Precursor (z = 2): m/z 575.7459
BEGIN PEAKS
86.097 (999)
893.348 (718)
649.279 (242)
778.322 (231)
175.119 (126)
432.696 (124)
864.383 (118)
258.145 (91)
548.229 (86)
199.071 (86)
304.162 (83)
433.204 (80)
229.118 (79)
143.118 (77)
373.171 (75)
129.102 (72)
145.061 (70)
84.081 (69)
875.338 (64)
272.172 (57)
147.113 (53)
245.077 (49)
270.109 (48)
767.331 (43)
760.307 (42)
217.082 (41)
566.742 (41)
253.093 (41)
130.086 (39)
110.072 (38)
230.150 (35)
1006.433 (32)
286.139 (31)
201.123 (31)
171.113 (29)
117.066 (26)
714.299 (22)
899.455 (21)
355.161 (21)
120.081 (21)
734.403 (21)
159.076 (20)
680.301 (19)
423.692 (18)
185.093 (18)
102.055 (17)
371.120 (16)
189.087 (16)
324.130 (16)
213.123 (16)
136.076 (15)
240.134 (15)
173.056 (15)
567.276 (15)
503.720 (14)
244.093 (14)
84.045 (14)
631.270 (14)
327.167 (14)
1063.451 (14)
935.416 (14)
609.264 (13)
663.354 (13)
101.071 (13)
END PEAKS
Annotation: imm. E-H2O 84.045; imm. L/I 86.097; imm. E 102.055; a2 117.066; int. GI-CO 143.118; b2 145.061; int. GI 171.113; y1 175.119; int. TD-CO 189.087; int. TD-H2O 199.071; int. ID-CO 201.123; int. TD 217.082; int. ID 229.118; a3 230.150; b3-H2O 240.134; int. DE 245.077; b3 258.145; int. GID 286.139; y2 304.162; b4-H2O 355.161; b4 373.171; y3 433.204; y8(2+) 503.720; y4 548.229; prec-H2O(2+) 566.742; y5-H2O 631.270; y5 649.279; y6-H2O 760.307; y6 778.322; y7-H2O 875.338; y7 893.348; y8 1006.433; y9 1063.451
Best match: SGIDETDEER (very high)
Backbone bonds with an ion: 9 of 9
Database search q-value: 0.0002
Residues whose order the peaks leave open: none

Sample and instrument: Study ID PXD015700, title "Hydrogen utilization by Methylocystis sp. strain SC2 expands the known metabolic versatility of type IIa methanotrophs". Material from Methylocystis hydrogenophila was analysed. Sample conditions: strain: SC2; material: cells. Proteins were subjected to digestion with trypsin. MS/MS acquired on Q Exactive.